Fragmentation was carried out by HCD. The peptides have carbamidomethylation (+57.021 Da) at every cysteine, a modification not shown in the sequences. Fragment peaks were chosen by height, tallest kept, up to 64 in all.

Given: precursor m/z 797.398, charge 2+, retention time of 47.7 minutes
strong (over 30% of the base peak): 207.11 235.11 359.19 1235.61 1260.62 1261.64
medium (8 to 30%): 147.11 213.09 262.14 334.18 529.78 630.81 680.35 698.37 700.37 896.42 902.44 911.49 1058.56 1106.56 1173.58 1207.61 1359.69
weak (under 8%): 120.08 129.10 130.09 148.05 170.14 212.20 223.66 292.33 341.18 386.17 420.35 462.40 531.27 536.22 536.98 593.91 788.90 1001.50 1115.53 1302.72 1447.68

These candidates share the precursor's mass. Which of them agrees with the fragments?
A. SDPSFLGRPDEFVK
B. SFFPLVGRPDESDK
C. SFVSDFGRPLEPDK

Result: C, SFVSDFGRPLEPDK. Totals of matched b and y ions: 2 for A, 6 for B and 18 for C.

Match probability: 0.99
Identified fragments: y1 (147.11); y2 (262.14); y3 (359.19); y6 (698.37); y8 (911.49); y9 (1058.56); y9²⁺ (529.78); y10 (1173.58); y11 (1260.62); y11²⁺ (630.81); y12 (1359.69); y12²⁺ (680.35); b2 (235.11); b3 (334.18); b8 (896.42); b10 (1106.56); b11 (1235.61); b13 (1447.68); y1-H2O (129.10); y1-NH3 (130.09); y3-H2O (341.18); a2 (207.11); a11 (1207.61); internal-PD (213.09); imm. F (120.08)